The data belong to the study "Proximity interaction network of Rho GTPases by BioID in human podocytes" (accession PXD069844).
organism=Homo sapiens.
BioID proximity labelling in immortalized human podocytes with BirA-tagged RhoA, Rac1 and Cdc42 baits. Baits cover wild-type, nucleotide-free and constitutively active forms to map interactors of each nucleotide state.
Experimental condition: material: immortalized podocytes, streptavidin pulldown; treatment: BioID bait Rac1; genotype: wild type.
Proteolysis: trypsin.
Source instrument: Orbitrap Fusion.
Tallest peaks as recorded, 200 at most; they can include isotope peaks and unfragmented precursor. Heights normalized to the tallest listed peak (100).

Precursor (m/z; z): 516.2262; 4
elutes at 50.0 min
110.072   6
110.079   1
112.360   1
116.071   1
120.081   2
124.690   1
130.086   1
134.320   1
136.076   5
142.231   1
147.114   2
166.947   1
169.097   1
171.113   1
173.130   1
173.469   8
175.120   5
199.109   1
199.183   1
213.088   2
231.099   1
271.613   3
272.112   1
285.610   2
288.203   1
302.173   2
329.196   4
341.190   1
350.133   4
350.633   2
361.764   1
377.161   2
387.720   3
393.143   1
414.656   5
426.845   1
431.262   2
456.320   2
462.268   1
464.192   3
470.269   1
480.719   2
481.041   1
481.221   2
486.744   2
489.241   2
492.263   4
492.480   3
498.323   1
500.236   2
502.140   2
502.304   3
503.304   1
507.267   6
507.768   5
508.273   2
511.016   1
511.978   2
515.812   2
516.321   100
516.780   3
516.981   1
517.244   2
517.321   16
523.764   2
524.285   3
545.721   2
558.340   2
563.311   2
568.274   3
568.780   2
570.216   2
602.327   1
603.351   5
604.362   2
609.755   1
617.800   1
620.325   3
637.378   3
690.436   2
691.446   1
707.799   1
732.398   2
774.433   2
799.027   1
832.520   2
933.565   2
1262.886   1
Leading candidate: RDC[Carboxymethyl]HEEVYAGSHQYPGR
Assignment confidence: 99%
Mods: carboxymethylation on C3; Molecular formula: C86H124N28O30S; Monoisotopic mass: 2060.8759 Da; Mass error: -0.1 ppm; From protein: Golgi resident protein GCP60 (ACBD3, Q9H3P7); Protein positions: 485-501; Protein's organism: Homo sapiens
Interpreted peaks:
110.072: immonium H
136.076: immonium Y
175.120: y1
285.610: b4++
329.196: y3
350.133: b5++
350.633: b5++ isotope
414.656: b6++
464.192: b7++
486.744: y9++
492.263: y4
511.978: precursor-NH3++++
545.721: b8++
568.274: y10++
568.780: y10++ isotope
570.216: b4
609.755: b10++
617.800: y11++
620.325: y5